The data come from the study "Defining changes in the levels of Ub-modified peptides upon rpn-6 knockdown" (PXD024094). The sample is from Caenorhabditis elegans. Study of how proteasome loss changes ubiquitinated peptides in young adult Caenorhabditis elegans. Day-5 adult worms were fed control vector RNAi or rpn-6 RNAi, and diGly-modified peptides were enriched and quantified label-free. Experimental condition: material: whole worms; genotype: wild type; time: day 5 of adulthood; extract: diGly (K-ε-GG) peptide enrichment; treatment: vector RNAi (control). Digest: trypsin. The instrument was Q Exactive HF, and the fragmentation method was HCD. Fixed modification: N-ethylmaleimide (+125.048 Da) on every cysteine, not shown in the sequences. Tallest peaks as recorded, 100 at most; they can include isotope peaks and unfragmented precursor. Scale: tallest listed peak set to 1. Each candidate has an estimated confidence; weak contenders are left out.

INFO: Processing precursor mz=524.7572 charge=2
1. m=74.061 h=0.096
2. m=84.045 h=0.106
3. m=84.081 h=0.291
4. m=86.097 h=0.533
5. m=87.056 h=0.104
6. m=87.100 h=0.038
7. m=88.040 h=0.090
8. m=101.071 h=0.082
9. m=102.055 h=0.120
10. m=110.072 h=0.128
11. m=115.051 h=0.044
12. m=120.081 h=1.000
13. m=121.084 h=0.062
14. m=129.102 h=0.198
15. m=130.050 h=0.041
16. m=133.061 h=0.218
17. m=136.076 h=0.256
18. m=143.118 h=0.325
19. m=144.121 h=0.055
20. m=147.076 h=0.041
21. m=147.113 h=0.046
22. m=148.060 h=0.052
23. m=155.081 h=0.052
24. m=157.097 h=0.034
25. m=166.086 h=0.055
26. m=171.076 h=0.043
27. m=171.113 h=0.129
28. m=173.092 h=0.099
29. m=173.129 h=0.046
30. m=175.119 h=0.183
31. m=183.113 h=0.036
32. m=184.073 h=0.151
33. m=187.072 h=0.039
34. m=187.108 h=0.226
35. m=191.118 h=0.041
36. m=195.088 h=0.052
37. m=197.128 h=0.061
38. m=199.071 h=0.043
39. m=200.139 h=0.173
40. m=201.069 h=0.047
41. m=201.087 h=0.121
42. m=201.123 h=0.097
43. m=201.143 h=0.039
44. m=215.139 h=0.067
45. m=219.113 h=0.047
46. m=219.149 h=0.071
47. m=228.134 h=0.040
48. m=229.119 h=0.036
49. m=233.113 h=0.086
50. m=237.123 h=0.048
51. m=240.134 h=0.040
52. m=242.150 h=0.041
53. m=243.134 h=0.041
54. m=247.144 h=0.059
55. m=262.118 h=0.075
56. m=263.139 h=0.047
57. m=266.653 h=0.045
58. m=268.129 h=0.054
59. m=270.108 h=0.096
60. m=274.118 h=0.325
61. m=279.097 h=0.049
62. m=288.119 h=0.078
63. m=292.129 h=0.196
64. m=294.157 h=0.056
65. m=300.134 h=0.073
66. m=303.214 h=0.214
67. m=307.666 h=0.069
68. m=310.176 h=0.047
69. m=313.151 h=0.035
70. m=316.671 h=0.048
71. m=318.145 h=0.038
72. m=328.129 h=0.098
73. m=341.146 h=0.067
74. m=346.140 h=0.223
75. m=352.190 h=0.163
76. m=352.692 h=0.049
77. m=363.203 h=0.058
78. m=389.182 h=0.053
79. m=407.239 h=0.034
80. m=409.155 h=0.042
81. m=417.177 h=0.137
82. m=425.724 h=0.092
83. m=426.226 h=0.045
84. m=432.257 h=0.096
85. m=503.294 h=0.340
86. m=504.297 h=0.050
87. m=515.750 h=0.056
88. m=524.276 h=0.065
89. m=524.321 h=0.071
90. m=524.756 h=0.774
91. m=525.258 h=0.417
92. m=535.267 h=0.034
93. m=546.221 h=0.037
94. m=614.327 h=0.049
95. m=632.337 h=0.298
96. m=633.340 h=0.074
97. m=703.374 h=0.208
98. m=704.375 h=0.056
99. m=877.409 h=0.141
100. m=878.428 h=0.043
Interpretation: (pyro)-QSFAEAEKR [0.99]
Chemical formula: C45H69N13O16; Theoretical neutral mass: 1047.4985 Da; Bond coverage: 7 of 8; From protein: C-type lectin domain-containing protein (clec-266, H2KZ07); Location: 113-121
Annotated peaks: 175.12: y1 | 303.21: y2 | 432.26: y3 | 503.29: y4 | 632.34: y5 | 316.67: y5 2+ | 703.37: y6 | 352.19: y6 2+ | 425.72: y7 2+ | 199.07: b2 | 346.14: b3 | 417.18: b4 | 546.22: b5 | 614.33: y5-H2O | 307.67: y5-H2O 2+ | 328.13: b3-H2O | 84.05: a1 | 171.08: a2 | 318.15: a3 | 389.18: a4 | 515.75: prec-H2O 2+ | 524.76: prec 2+ | 84.08: immonium K-NH3 | 101.07: immonium Q | 102.06: immonium E | 120.08: immonium F | 121.08: immonium F isotope | 352.69: y6 2+ isotope | 426.23: y7 2+ isotope | 504.30: y4 isotope | 525.26: prec 2+ isotope | 633.34: y5 isotope | 704.38: y6 isotope